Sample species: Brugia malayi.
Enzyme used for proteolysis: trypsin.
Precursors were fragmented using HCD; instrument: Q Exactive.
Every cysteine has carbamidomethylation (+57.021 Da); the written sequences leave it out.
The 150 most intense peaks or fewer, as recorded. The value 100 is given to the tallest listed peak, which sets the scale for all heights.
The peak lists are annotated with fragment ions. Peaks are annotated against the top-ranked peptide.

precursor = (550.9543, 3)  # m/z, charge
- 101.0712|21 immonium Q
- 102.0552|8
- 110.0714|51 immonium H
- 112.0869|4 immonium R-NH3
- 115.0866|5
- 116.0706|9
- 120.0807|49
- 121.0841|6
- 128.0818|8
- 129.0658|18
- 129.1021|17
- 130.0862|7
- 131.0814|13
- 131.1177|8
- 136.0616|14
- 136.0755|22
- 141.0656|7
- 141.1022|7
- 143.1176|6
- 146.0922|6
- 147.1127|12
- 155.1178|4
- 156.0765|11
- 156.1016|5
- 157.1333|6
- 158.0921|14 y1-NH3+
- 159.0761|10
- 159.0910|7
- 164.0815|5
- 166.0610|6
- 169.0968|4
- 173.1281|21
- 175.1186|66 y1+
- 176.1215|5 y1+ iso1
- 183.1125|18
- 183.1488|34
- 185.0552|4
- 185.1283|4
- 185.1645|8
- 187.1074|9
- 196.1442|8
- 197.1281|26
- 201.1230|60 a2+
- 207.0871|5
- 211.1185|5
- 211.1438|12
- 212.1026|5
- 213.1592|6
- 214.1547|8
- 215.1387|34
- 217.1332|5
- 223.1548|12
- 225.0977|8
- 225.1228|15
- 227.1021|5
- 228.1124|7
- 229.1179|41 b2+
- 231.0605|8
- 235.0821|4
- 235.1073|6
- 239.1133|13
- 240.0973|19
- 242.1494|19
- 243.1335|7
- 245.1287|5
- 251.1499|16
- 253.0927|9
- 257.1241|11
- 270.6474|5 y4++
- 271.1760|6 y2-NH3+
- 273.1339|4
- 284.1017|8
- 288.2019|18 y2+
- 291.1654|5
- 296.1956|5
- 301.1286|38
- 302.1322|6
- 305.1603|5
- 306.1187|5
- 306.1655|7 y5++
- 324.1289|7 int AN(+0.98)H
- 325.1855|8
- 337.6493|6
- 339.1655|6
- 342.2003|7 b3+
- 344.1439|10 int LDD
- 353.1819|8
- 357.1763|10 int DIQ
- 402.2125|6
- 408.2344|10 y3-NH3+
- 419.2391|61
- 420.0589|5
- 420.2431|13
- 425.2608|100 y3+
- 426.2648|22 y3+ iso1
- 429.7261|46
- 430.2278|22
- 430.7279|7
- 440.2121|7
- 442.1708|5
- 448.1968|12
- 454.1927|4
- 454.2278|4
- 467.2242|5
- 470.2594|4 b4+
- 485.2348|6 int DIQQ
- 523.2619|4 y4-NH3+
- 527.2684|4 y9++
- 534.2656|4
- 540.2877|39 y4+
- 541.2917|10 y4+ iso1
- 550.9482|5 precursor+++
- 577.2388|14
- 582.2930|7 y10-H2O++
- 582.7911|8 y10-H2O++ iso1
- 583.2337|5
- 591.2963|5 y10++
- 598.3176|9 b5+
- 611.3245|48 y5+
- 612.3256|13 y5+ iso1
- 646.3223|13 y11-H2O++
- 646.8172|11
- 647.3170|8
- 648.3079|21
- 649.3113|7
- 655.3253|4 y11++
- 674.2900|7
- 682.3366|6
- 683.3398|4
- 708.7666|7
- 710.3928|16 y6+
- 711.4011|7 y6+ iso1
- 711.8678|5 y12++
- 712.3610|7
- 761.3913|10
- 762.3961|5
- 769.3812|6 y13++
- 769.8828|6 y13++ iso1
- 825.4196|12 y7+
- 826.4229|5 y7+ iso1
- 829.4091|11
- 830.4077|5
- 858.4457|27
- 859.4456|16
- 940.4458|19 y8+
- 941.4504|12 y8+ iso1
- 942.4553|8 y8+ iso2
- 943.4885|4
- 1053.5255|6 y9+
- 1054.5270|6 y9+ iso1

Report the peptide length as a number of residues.
Length: 14 residues.

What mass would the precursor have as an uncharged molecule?
The m/z less the proton mass (1.00728), all multiplied by 3, is 1649.841 Da.

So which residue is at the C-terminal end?
R = arginine.

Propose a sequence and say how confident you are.
1. IDIQQLDDVAN(+0.98)HLR	very high, 99%

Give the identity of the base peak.
m/z 425.2608 is y3+: the last 3 residues (HLR), charge 1+.

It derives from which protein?
Transketolase (bma-tkt-1, A0A0K0IYT1), residues 4 to 17.

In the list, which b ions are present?
b2, b3, b4 and b5.

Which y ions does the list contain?
y1, y2, y3, y4, y5, y6, y7, y8, y9, y10, y11, y12 and y13.